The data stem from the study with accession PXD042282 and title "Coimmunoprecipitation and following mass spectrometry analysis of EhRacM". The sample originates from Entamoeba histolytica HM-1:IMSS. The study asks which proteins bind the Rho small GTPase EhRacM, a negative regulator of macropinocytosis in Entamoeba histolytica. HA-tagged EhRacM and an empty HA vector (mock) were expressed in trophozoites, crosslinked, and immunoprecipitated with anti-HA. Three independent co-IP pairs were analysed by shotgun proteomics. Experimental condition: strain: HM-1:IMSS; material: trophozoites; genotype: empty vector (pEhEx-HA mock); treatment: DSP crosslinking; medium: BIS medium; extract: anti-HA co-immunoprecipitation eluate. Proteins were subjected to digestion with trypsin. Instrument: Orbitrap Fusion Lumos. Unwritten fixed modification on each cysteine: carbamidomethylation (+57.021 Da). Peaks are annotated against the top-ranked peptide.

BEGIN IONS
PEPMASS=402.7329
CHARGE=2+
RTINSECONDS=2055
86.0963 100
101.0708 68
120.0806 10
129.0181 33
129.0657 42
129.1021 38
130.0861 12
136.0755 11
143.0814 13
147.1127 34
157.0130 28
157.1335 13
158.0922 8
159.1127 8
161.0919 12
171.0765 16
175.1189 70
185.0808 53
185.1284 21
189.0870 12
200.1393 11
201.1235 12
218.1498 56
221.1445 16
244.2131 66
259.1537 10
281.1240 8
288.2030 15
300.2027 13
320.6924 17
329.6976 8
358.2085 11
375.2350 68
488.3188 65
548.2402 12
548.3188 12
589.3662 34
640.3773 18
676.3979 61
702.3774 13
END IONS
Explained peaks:
y1 +R: 175.12
y2 +I: 288.20
y3 +S: 375.24
y4 +I: 488.32
y5 +T: 589.37
y6 +S: 676.40
b2 +GA: 129.07
y1-NH3: 158.09
y3-NH3: 358.21
y6-H2O²⁺: 329.70
a2: 101.07
int. ST-CO: 161.09
int. ST-H2O: 171.08
int. ST: 189.09
int. IS: 201.12
L/I immonium: 86.10
Possible peptides:
1. GASTISIR (0.99)
Calculated monoisotopic mass: 803.4501 Da; Precursor error: +1.4 ppm; Intensity explained: 53%; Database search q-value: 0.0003; Protein match: Coatomer alpha subunit, putative (EHI_088090, A0A8U0WPY0); Residues: 409-416; Order taken from the database: G1-A2